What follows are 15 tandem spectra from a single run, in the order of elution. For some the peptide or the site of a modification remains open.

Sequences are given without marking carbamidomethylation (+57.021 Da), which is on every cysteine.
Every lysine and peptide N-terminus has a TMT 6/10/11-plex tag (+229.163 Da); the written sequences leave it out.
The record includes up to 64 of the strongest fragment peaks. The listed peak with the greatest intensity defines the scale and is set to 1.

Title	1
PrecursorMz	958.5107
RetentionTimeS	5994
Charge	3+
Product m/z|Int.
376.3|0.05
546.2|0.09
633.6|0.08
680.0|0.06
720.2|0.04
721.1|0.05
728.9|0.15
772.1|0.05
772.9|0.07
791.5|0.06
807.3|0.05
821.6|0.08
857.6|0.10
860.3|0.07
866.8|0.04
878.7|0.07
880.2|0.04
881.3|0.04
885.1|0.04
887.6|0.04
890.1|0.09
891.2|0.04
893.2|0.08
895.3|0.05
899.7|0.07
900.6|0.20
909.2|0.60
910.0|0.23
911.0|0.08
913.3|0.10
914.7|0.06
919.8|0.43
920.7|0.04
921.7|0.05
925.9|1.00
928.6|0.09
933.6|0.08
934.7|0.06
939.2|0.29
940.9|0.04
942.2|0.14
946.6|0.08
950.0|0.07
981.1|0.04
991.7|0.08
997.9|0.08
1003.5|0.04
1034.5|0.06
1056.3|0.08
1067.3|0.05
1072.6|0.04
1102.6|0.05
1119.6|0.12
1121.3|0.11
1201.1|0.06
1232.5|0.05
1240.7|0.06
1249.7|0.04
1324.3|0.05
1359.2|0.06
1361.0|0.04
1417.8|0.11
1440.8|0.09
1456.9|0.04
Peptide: QKS[Phospho]ATSLSN[Deamidated]GGAIQTQESGIK (toss-up) or Q[Deamidated]KS[Phospho]ATSLSNGGAIQTQESGIK (long shot)
Fragment annotation (top candidate): 376.3 [y(1)], 546.2 [y(3)], 633.6 [y(4)], 991.7 [y(7)], 1119.6 [y(8)], 1361.0 [y(11)], 1417.8 [y(12)], 1456.9 [b(9)], 728.9 [b(9)++], 821.6 [b(12)++], 942.2 [b(14)++], 1121.3 [b(17)++], 1102.6 [y(8)-NH3], 680.0 [b(9)-H3PO4++], 893.2 [b(14)-H3PO4++], 925.9 [p-H3PO4+++]

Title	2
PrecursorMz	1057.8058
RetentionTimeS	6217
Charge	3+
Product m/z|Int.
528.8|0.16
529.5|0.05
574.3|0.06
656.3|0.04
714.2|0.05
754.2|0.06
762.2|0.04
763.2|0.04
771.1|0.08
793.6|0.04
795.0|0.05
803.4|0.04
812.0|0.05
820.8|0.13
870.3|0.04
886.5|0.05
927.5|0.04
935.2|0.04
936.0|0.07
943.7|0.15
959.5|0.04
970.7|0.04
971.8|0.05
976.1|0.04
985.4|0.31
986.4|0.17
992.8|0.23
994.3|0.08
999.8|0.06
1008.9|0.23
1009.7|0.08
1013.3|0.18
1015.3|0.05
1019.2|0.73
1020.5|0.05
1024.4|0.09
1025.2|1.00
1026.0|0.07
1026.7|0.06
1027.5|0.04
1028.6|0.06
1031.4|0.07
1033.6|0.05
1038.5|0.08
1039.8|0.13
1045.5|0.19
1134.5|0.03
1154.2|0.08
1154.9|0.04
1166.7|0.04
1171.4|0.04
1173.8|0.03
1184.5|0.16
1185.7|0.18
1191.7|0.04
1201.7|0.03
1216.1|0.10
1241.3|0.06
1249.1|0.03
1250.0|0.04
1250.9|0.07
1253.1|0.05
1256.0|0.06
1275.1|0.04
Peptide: SKEPSS[Phospho]PGTDDVFTPGSSDS[Phospho]PSSQR with an M+1 precursor (long shot) or SKEPSS[Phospho]PGTDDVFTPGS[Phospho]SDSPSSQR with an M+1 precursor (long shot) or SKEPS[Phospho]SPGTDDVFTPGSSDS[Phospho]PSSQR with an M+1 precursor (long shot)
The peaks do not settle the modification site.
Fragment annotation (top candidate): 574.3 [y(5)], 1184.5 [y(11)], 1008.9 [y(19)++], 1249.1 [y(23)++], 803.4 [b(3)], 943.7 [b(13)++], 1013.3 [y(9)-NH3], 528.8 [b(6)-H3PO4++], 714.2 [b(10)-H3PO4++], 820.8 [b(11)++ or b(12)-H3PO4++], 985.4 [b(14)-H2O++ or b(14)-NH3++], 1025.2 [p-H3PO4+++]

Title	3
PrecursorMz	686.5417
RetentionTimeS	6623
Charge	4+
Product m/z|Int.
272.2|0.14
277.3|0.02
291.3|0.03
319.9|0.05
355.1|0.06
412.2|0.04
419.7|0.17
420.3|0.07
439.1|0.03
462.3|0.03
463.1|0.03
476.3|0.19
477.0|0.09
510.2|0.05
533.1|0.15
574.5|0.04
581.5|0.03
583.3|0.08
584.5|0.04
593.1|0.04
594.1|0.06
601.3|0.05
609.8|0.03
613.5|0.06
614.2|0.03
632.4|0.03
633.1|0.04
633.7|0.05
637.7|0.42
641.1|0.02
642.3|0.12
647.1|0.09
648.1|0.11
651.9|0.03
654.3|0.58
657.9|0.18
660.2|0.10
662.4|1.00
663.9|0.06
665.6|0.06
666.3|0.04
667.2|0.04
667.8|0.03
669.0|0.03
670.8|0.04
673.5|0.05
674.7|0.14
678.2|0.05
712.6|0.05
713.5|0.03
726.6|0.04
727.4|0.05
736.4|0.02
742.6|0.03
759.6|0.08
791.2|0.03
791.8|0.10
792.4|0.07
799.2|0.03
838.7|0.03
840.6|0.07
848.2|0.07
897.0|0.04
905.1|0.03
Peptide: VDHGAEIITQS[Phospho]PSRS[Phospho]S[Phospho]VAS[Phospho]PR (long shot) or VDHGAEIITQS[Phospho]PS[Phospho]RS[Phospho]SVAS[Phospho]PR (long shot) or VDHGAEIITQS[Phospho]PS[Phospho]RSS[Phospho]VAS[Phospho]PR (long shot)
The peaks do not settle the modification site.
Source protein: Microtubule-associated protein 2 (Map2, P20357)
Protein's organism: Mus musculus
Fragment annotation (top candidate): 272.2 [y(2)], 439.1 [y(3)], 510.2 [y(4)], 642.3 [y(10)++], 581.5 [b(3)], 419.7 [b(6)++], 476.3 [b(7)++], 533.1 [b(8)++], 583.3 [b(9)++], 647.1 [b(10)++], 412.2 [y(4)-H3PO4], 662.4 [p-H3PO4++++]

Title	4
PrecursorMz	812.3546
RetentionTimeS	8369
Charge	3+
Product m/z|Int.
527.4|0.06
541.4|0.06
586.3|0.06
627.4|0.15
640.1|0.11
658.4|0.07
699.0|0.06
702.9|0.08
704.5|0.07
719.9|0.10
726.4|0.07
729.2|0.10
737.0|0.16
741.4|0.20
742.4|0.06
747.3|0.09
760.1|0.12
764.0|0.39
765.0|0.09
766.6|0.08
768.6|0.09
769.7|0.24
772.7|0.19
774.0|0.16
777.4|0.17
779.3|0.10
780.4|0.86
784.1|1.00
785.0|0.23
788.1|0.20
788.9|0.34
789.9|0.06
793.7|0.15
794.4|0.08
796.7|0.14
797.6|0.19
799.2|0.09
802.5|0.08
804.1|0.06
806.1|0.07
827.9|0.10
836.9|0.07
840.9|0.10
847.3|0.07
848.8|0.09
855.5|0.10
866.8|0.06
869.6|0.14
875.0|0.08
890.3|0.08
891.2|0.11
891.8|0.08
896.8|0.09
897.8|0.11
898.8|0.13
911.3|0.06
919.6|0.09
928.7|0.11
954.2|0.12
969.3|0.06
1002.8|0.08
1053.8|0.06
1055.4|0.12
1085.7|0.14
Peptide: no reliable match

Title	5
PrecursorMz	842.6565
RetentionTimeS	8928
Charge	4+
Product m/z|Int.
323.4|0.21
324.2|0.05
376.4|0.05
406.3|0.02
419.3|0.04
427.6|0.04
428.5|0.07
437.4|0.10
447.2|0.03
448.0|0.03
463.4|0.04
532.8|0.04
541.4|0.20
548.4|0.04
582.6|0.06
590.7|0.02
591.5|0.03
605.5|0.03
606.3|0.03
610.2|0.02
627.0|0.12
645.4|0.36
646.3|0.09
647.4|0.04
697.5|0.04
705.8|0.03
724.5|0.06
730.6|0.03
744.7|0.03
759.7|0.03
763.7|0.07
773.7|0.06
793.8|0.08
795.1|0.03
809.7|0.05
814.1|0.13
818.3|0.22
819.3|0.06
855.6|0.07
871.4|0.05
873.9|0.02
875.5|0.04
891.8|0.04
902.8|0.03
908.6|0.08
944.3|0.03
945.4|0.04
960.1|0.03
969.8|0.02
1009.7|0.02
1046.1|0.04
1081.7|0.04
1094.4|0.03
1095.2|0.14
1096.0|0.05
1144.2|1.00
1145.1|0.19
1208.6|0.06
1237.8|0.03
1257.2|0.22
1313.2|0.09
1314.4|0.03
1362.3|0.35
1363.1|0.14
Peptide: KGS[Phospho]S[Phospho]EES[Phospho]VDEDRGLVPEPLPTAK (likely)
Fragment annotation: 376.4 [y(1)], 447.2 [y(2)], 548.4 [y(3)], 645.4 [y(4)], 855.6 [y(6)], 1081.7 [y(8)], 1363.1 [y(21)++], 1094.4 [b(14)++], 1144.2 [b(15)++], 1257.2 [b(17)++], 1362.3 [b(19)++], 1095.2 [b(15)-H3PO4++], 1313.2 [b(19)-H3PO4++], 541.4 [y(8)++ or y(13)+++], 818.3 [p-H3PO4++++], 646.3 [y(4) isotope]

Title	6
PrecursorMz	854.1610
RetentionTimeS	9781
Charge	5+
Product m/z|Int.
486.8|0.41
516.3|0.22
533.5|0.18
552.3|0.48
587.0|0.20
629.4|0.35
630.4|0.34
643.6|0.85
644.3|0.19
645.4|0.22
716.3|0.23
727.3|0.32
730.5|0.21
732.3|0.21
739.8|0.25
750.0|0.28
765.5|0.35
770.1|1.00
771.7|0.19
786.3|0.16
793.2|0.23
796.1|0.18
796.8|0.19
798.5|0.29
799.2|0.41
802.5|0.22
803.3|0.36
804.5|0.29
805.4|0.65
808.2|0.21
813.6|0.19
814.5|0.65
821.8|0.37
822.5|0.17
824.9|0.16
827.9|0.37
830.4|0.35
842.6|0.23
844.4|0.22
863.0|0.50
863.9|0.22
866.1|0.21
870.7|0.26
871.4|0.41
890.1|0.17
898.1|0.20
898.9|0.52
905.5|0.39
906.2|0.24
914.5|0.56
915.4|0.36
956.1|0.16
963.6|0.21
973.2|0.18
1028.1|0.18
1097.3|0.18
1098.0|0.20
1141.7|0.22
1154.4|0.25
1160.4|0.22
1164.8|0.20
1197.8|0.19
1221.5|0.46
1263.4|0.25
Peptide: AASGITNQMS[Phospho]IDELSPCEEEAPSSPAEDEHNQN[Deamidated]GNLD (likely) or AASGITNQMS[Phospho]IDELSPCEEEAPSSPAEDEHNQNGN[Deamidated]LD (long shot) or AASGITNQMS[Phospho]IDELSPCEEEAPSSPAEDEHN[Deamidated]QNGNLD (long shot)
Source protein: Dual specificity calcium/calmodulin-dependent 3',5'-cyclic nucleotide phosphodiesterase 1B (Pde1b, Q01065)
Protein's organism: Mus musculus
Fragment annotation (top candidate): 727.3 [y(13)++], 863.0 [y(16)++], 516.3 [b(4)], 629.4 [b(5)], 730.5 [b(6)], 844.4 [b(7)], 814.5 [y(15)++ or b(13)++]

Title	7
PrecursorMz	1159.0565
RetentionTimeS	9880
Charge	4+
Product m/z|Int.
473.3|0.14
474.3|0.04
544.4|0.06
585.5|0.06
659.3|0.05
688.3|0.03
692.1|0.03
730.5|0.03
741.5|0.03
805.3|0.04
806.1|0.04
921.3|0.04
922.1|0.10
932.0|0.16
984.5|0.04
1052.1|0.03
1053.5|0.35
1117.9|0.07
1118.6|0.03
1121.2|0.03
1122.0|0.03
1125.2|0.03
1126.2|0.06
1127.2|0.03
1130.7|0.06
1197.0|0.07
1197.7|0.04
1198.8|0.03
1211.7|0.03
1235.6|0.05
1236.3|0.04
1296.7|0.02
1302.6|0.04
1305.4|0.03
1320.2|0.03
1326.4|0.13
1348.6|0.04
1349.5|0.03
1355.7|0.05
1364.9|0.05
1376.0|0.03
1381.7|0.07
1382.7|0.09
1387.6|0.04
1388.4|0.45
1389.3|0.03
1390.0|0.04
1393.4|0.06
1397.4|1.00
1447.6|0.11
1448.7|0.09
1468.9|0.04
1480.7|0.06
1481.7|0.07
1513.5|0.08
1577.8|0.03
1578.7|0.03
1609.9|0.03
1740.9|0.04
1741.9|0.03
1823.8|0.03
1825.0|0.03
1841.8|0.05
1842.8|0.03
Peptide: IELPNSTS[Phospho]TEVEMTPSSEASEPVQN[Deamidated]GNLSHNIEAADAPK (toss-up) or IELPNSTS[Phospho]TEVEMTPSSEASEPVQNGN[Deamidated]LSHNIEAADAPK (long shot) or IELPNSTS[Phospho]TEVEMTPSSEASEPVQNGNLSHNIEAADAPK with an M+1 precursor (long shot) or IELPNSTS[Phospho]TEVEMTPSSEASEPVQNGNLSHN[Deamidated]IEAADAPK (long shot)
Either deamidation, or the instrument picked a heavier isotope.
Fragment annotation (top candidate): 473.3 [y(2)], 544.4 [y(3)], 659.3 [y(4)], 730.5 [y(5)], 1447.6 [y(26)++], 585.5 [b(3)], 984.5 [b(7)], 1480.7 [b(11)], 1740.9 [b(13)], 1841.8 [b(14)], 1235.6 [b(9)-NH3], 1382.7 [b(11)-H3PO4], 1823.8 [b(14)-H2O], 1053.5 [b(8)-H3PO4 or y(18)++], 1388.4 [y(37)+++ or y(25)-NH3++], 474.3 [y(2) isotope], 1481.7 [b(11) isotope], 1825.0 [b(14)-H2O isotope], 1842.8 [b(14) isotope]

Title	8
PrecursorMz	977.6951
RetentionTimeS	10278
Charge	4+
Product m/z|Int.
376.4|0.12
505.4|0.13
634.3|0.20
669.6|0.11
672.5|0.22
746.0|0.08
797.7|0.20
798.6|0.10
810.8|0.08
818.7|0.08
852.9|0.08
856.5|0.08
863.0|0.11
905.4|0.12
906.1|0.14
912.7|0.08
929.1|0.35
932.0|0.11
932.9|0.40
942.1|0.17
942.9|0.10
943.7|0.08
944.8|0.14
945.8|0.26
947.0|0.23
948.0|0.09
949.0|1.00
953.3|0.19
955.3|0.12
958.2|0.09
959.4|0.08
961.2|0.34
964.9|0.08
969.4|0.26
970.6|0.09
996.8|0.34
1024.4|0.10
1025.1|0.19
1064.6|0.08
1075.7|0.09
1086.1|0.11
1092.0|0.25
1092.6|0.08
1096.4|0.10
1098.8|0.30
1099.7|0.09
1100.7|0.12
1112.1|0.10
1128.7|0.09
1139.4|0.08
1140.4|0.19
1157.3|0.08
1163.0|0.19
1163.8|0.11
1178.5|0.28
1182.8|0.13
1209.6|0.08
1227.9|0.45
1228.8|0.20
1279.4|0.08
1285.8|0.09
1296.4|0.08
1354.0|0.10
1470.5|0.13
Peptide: QGVDDIEKFEDEGAGFEESS[Phospho]ETGDYEEK with an M+1 precursor (toss-up) or QGVDDIEKFEDEGAGFEES[Phospho]SETGDYEEK with an M+1 precursor (long shot) or QGVDDIEKFEDEGAGFEESSET[Phospho]GDYEEK with an M+1 precursor (long shot)
The peaks do not settle the modification site.
Source protein: Microtubule-associated protein 1B (Map1b, P14873)
Protein's organism: Mus musculus
Fragment annotation (top candidate): 376.4 [y(1)], 505.4 [y(2)], 634.3 [y(3)], 797.7 [y(4)], 912.7 [y(5)], 969.4 [y(6)], 856.5 [y(12)++], 672.5 [b(8)++], 746.0 [b(9)++], 810.8 [b(10)++], 932.9 [b(12)++], 961.2 [b(13)++], 996.8 [b(14)++], 1025.1 [b(15)++], 1098.8 [b(16)++], 1163.0 [b(17)++], 1227.9 [b(18)++], 953.3 [p-H3PO4++++], 798.6 [y(4) isotope], 970.6 [y(6) isotope]

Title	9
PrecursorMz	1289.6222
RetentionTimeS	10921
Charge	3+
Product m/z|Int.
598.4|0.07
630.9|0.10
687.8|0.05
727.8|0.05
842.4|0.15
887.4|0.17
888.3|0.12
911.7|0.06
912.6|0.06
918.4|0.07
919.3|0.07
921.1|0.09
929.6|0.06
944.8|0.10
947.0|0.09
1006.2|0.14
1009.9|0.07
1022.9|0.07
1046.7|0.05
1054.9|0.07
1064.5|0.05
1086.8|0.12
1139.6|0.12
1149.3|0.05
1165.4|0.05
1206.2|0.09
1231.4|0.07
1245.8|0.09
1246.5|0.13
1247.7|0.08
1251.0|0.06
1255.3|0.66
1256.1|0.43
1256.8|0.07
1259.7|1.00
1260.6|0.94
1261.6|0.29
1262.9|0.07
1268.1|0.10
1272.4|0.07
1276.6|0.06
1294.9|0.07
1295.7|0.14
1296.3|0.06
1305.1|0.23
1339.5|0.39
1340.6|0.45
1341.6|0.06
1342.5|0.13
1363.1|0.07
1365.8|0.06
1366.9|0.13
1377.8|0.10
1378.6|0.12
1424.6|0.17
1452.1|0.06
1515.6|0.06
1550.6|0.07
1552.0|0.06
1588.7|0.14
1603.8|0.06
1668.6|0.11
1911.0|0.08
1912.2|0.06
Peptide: VGLVEDSPSTAGDGDDS[Phospho]PVVSLTVPSTSPPSSSGLSR with an M+1 precursor (long shot) or VGLVEDS[Phospho]PSTAGDGDDSPVVSLTVPSTSPPSSSGLSR with an M+1 precursor (long shot) or VGLVEDSPSTAGDGDDSPVVSLTVPSTS[Phospho]PPSSSGLSR with an M+1 precursor (long shot) or VGLVEDSPSTAGDGDDSPVVS[Phospho]LTVPSTSPPSSSGLSR with an M+1 precursor (long shot)
The peaks do not settle the modification site.
Fragment annotation (top candidate): 887.4 [y(9)], 1259.7 [y(13)], 598.4 [b(4)], 842.4 [b(6)], 1342.5 [b(12)], 1340.6 [y(14)-H2O], 1245.8 [b(23)-H2O++], 1255.3 [b(24)-H3PO4++], 1668.6 [b(33)-H3PO4++], 1260.6 [y(13) isotope]

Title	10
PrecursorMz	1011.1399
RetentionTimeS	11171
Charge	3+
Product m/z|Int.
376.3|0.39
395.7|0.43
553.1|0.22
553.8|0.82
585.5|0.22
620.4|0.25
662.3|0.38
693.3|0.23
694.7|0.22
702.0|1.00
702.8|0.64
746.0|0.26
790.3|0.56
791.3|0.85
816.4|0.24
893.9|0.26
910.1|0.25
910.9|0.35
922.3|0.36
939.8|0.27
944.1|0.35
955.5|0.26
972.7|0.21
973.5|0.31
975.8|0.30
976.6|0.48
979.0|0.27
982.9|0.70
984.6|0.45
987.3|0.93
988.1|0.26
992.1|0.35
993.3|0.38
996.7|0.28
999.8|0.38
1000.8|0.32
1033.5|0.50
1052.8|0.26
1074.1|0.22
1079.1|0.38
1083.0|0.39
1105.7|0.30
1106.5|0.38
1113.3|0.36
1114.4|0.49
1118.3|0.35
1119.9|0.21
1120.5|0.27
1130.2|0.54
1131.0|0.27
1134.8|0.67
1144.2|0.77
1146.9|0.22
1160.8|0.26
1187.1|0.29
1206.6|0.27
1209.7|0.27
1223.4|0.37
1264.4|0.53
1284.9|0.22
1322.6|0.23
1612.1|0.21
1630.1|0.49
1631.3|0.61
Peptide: YAYFN[Deamidated]GCSS[Phospho]PTAPLSPMSPPGYK (toss-up)
Fragment annotation: 376.3 [y(1)], 790.3 [y(5)], 1105.7 [y(8)], 702.0 [y(11)++], 1284.9 [y(21)++], 1106.5 [b(7)], 1120.5 [y(19)-H2O++], 1209.7 [b(20)-H2O++], 979.0 [p-H3PO4+++]

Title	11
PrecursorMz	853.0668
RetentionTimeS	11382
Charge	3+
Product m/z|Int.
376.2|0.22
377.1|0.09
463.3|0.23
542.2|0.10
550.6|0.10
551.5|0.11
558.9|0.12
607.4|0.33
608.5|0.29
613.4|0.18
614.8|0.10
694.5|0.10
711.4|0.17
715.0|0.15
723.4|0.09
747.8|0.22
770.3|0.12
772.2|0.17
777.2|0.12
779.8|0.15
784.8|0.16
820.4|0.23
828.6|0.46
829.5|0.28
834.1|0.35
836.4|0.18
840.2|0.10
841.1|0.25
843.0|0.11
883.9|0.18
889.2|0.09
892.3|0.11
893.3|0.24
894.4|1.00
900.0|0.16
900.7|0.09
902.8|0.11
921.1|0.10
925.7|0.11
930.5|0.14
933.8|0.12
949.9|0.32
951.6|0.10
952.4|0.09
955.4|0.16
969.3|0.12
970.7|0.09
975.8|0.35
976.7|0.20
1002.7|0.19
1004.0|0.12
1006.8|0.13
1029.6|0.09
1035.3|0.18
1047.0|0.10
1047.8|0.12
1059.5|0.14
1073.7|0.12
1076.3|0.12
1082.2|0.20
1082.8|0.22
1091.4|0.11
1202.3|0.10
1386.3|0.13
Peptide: SQS[Phospho]VPMLDDEMLMYGSSK with an M+1 precursor (toss-up) or S[Phospho]QSVPMLDDEMLMYGSSK with an M+1 precursor (long shot) or SQ[Deamidated]S[Phospho]VPMLDDEMLMYGSSK (long shot)
Source protein: Leucine-rich repeat-containing protein 7 (Lrrc7, Q80TE7)
Protein's organism: Mus musculus
Fragment annotation (top candidate): 376.2 [y(1)], 463.3 [y(2)], 607.4 [y(4)], 770.3 [y(5)], 711.4 [b(4)], 772.2 [b(11)++], 828.6 [b(12)++], 894.4 [b(13)++], 975.8 [b(14)++], 1004.0 [b(15)++], 613.4 [b(4)-H3PO4], 1082.2 [b(17)-H2O++], 820.4 [p-H3PO4+++]

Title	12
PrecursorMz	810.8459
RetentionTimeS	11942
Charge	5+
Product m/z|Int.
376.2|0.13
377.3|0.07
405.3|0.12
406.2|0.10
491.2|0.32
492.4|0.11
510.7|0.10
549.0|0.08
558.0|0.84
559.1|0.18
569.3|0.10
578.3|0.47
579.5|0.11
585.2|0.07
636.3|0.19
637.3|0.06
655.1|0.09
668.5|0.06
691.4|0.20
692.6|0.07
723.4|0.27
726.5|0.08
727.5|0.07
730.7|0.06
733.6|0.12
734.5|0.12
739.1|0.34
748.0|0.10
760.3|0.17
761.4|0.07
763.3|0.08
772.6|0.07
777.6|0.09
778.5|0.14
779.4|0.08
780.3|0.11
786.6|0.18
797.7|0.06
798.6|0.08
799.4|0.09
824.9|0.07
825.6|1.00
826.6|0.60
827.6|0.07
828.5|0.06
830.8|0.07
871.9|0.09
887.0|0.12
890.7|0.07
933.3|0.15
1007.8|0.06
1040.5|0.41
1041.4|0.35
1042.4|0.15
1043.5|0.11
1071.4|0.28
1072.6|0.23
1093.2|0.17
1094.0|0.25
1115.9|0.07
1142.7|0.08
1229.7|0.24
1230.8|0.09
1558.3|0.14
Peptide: VNPSVVPPPLPCAPPLPPPPPT[Phospho]PPPLPPASALSDK with an M+1 precursor (very likely) or VNPSVVPPPLPCAPPLPPPPPTPPPLPPAS[Phospho]ALSDK with an M+1 precursor (long shot)
The peaks do not settle the modification site.
Mods: phosphorylation on T22
Source protein: WAS/WASL-interacting protein family member 3 (Wipf3, P0C7L0)
Protein's organism: Mus musculus
Fragment annotation (top candidate): 376.2 [y(1)], 491.2 [y(2)], 578.3 [y(3)], 691.4 [y(4)], 558.0 [y(9)++], 1093.2 [y(19)++], 726.5 [b(5)], 825.6 [b(6)], 1229.7 [b(10)], 492.4 [y(2) isotope], 579.5 [y(3) isotope], 826.6 [b(6) isotope], 1230.8 [b(10) isotope]

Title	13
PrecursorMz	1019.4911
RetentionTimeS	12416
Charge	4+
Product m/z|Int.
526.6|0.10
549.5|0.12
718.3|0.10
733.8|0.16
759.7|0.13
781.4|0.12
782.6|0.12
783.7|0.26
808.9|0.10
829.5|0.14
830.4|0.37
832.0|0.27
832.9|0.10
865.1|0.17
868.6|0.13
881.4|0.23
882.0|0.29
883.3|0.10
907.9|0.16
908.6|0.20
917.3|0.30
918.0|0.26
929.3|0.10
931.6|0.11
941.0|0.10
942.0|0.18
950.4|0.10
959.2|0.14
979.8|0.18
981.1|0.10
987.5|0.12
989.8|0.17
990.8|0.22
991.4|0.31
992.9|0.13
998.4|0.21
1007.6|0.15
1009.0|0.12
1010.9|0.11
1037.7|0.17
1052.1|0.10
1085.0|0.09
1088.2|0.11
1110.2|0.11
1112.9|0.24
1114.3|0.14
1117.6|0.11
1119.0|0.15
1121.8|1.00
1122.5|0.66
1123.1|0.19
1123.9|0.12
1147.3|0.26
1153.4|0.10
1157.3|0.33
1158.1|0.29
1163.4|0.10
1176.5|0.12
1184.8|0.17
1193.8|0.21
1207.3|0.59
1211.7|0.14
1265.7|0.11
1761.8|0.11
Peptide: LAS[Phospho]PSGSTSS[Phospho]GLEVVAPEVTSAPVSGPGILDDSATICR with an M+1 precursor (long shot) or LAS[Phospho]PSGSTS[Phospho]SGLEVVAPEVTSAPVSGPGILDDSATICR with an M+1 precursor (long shot) or LAS[Phospho]PSGS[Phospho]TSSGLEVVAPEVTSAPVSGPGILDDSATICR with an M+1 precursor (long shot) or LAS[Phospho]PS[Phospho]GSTSSGLEVVAPEVTSAPVSGPGILDDSATICR with an M+1 precursor (long shot)
The peaks do not settle the modification site.
Fragment annotation (top candidate): 1163.4 [y(10)], 829.5 [y(16)++], 865.1 [y(17)++], 908.6 [y(18)++], 959.2 [y(19)++], 1121.8 [y(22)++], 1157.3 [y(23)++], 1761.8 [b(15)], 917.3 [b(16)++], 549.5 [y(4) or b(9)++]

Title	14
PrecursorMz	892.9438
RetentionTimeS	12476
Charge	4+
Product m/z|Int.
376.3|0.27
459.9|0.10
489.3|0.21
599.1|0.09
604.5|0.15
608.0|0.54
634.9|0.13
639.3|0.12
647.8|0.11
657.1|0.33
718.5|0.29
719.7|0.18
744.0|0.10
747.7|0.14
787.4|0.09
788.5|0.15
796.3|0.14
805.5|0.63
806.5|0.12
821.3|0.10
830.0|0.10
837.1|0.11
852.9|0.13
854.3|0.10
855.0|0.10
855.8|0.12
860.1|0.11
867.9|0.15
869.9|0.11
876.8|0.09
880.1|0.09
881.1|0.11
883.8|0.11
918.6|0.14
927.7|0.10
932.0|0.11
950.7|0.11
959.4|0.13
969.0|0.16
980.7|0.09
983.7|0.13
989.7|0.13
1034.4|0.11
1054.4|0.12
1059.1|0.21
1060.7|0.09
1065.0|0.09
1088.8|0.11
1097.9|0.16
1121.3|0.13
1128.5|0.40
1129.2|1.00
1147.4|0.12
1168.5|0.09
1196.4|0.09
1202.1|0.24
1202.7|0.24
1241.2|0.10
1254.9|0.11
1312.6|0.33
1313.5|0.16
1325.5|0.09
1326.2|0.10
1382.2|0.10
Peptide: SY[Phospho]SSSSGSLM[Oxidation]PSLENLDLSQVAAISNDLK with an M+1 precursor (long shot) or SYS[Phospho]SSSGSLM[Oxidation]PSLENLDLSQVAAISNDLK with an M+1 precursor (long shot) or SYSS[Phospho]SSGSLM[Oxidation]PSLENLDLSQVAAISNDLK with an M+1 precursor (long shot) or SYSSS[Phospho]SGSLM[Oxidation]PSLENLDLSQVAAISNDLK with an M+1 precursor (long shot)
The peaks do not settle the modification site.
Fragment annotation (top candidate): 376.3 [y(1)], 489.3 [y(2)], 604.5 [y(3)], 718.5 [y(4)], 805.5 [y(5)], 918.6 [y(6)], 459.9 [y(6)++], 989.7 [y(7)], 1060.7 [y(8)], 1128.5 [y(19)++], 1202.1 [y(20)++], 821.3 [b(5)], 1312.6 [b(10)], 657.1 [b(10)++], 869.9 [b(14)++], 983.7 [b(16)++], 1254.9 [b(21)++], 1325.5 [b(23)++], 1382.2 [b(24)++], 788.5 [y(5)-NH3], 806.5 [y(5) isotope], 1313.5 [b(10) isotope]

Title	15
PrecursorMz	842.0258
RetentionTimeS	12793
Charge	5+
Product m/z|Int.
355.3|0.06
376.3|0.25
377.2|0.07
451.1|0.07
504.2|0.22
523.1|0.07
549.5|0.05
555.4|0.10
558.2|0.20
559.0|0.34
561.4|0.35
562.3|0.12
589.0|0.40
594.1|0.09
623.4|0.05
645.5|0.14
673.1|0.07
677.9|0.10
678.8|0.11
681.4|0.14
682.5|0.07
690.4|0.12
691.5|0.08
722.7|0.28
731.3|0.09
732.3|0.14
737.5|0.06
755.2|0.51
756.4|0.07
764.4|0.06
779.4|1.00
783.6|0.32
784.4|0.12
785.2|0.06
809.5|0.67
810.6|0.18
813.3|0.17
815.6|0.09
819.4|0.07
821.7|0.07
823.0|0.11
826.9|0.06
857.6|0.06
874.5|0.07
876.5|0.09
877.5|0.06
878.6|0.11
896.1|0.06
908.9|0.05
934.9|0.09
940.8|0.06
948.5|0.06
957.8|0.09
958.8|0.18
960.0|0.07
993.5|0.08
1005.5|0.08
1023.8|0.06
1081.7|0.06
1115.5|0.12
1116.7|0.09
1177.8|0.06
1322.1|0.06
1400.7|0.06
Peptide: FFVSVPGNVLATLN[Deamidated]GSVLDSPS[Phospho]EGPGPAAPAADAEGQK (toss-up) or FFVSVPGN[Deamidated]VLATLNGSVLDSPS[Phospho]EGPGPAAPAADAEGQK (long shot) or FFVSVPGNVLATLNGSVLDS[Phospho]PSEGPGPAAPAADAEGQK with an M+1 precursor (long shot)
Fragment annotation (top candidate): 376.3 [y(1)], 504.2 [y(2)], 561.4 [y(3)], 690.4 [y(4)], 876.5 [y(6)], 1115.5 [y(9)], 558.2 [y(9)++], 594.1 [y(10)++], 677.9 [y(12)++], 755.2 [y(14)++], 783.6 [y(15)++], 623.4 [b(3)], 809.5 [b(5)], 589.0 [b(9)++], 645.5 [b(10)++], 878.6 [a(6)], 562.3 [y(3) isotope], 810.6 [b(5) isotope], 877.5 [y(6) isotope], 1116.7 [y(9) isotope]

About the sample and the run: The sample under study is from Mus musculus. Experimental condition: material: striatum; treatment: L-DOPA; extract: phosphopeptide enrichment (Fe-NTA). Digestion: trypsin. Instrument: Orbitrap Fusion (fragmentation by CID). Expect fragment mass errors of up to 0.5 m/z.